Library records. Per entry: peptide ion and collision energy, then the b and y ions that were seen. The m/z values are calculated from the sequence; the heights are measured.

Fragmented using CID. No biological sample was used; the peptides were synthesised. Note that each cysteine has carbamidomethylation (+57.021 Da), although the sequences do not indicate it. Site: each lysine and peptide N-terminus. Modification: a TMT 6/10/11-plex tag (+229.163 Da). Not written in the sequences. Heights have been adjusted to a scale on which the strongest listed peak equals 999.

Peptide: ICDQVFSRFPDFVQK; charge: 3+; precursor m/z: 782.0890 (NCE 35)
343.254(50) = b1
376.276(80) = y1
481.779(10) = y6 2+
503.285(40) = b2
504.334(110) = y2
555.313(10) = y7 2+
603.403(70) = y3
618.312(649) = b3
633.364(20) = y8 2+
676.880(20) = y9 2+
691.858(50) = b9 2+
746.370(80) = b4
750.471(729) = y4
797.898(999) = b11 2+
799.948(50) = y11 2+
845.439(130) = b5
863.978(719) = y12 2+
865.498(170) = y5
871.432(60) = b12 2+
921.491(80) = y13 2+
962.551(200) = y6
984.996(90) = b14 2+
992.507(70) = b6
1001.506(260) = y14 2+
1079.539(30) = b7
1109.619(80) = y7
1594.789(10) = b11

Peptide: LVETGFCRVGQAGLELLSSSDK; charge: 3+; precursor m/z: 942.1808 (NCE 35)
343.254(196) = b1
376.276(842) = y1
433.245(20) = y6 2+
442.323(157) = b2
489.787(20) = y7 2+
491.303(98) = y2
554.308(39) = y8 2+
571.365(215) = b3
578.335(157) = y3
596.821(118) = b8 2+
646.355(59) = b9 2+
665.367(313) = y4
672.413(98) = b4
674.866(39) = b10 2+
729.434(98) = b5
738.909(98) = y12 2+
752.399(803) = y5
767.420(39) = y13 2+
774.414(137) = b12 2+
802.924(118) = b13 2+
816.954(59) = y14 2+
859.466(294) = b14 2+
865.483(411) = y6
876.503(176) = b6
895.004(118) = y15 2+
923.988(783) = b15 2+
975.020(59) = y16 2+
978.567(313) = y7
980.530(666) = b16 2+
1036.533(78) = b7
1037.072(568) = b17 2+
1048.554(98) = y17 2+
1077.065(176) = y18 2+
1080.588(294) = b18 2+
1107.609(176) = y8
1124.104(176) = b19 2+
1127.589(627) = y19 2+
1167.620(157) = b20 2+
1192.110(255) = y20 2+
1192.635(411) = b8
1220.694(59) = y9
1225.133(999) = b21 2+
1241.644(353) = y21 2+
1277.715(196) = y10
1291.703(118) = b9
1348.724(118) = b10
1476.783(39) = b11
1533.832(59) = y13
1547.820(39) = b12
1632.901(39) = y14
1717.926(20) = b14
1846.968(39) = b15

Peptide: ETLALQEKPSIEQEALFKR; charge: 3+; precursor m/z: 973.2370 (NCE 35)
359.213(69) = b1
432.287(172) = y5 2+
460.260(103) = b2
496.808(34) = y6 2+
532.377(34) = y2
560.837(207) = y7 2+
573.345(207) = b3
644.382(310) = b4
679.445(69) = y3
686.416(620) = b8 2+
734.942(69) = b9 2+
757.466(207) = b5
773.943(448) = y11 2+
778.458(207) = b10 2+
792.529(69) = y4
835.000(172) = b11 2+
863.566(207) = y5
885.524(276) = b6
899.522(310) = b12 2+
952.572(999) = y12 2+
963.551(517) = b13 2+
992.609(34) = y6
1014.567(276) = b7
1017.093(310) = y13 2+
1028.072(310) = b14 2+
1063.591(34) = b15 2+
1081.123(310) = y14 2+
1120.133(34) = b16 2+
1120.668(310) = y7
1173.183(517) = y16 2+
1193.667(69) = b17 2+
1229.725(138) = y17 2+
1249.710(138) = y8
1280.249(517) = y18 2+
1362.794(103) = y9
1371.825(551) = b8
1449.826(69) = y10
1546.879(586) = y11

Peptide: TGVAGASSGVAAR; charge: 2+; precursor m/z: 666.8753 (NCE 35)
246.156(30) = y2
317.193(50) = y3
331.218(210) = b1
388.239(330) = b2
416.262(30) = y4
423.725(10) = y10 2+
473.283(120) = y5
487.308(709) = b3
558.345(480) = b4
560.315(100) = y6
615.366(260) = b5
647.347(240) = y7
686.403(290) = b6
718.384(120) = y8
773.435(150) = b7
775.406(629) = y9
846.443(999) = y10
860.468(100) = b8
917.489(330) = b9
945.511(150) = y11
1002.533(579) = y12
1016.557(300) = b10
1087.594(270) = b11
1158.632(350) = b12

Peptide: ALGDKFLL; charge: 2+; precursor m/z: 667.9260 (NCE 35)
301.207(140) = b1
414.291(120) = b2
471.313(30) = b3
472.302(210) = b5 2+
545.837(619) = b6 2+
586.340(749) = b4
602.379(999) = b7 2+
749.512(669) = y4
864.539(40) = y5
921.561(190) = y6
1034.645(170) = y7

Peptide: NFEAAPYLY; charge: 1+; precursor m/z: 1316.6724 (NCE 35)
491.282(60) = b2
555.281(10) = y4
620.324(350) = b3
691.361(480) = b4
762.398(999) = b5
859.451(40) = b6
1022.514(290) = b7
1135.599(549) = b8

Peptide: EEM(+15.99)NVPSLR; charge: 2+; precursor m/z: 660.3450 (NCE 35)
288.203(65) = y2
359.213(261) = b1
375.235(22) = y3
472.288(608) = y4
488.255(630) = b2
571.356(261) = y5
635.291(87) = b3
685.399(304) = y6
749.334(239) = b4
832.435(304) = y7
848.402(999) = b5
961.477(152) = y8
1032.487(87) = b7
1145.571(217) = b8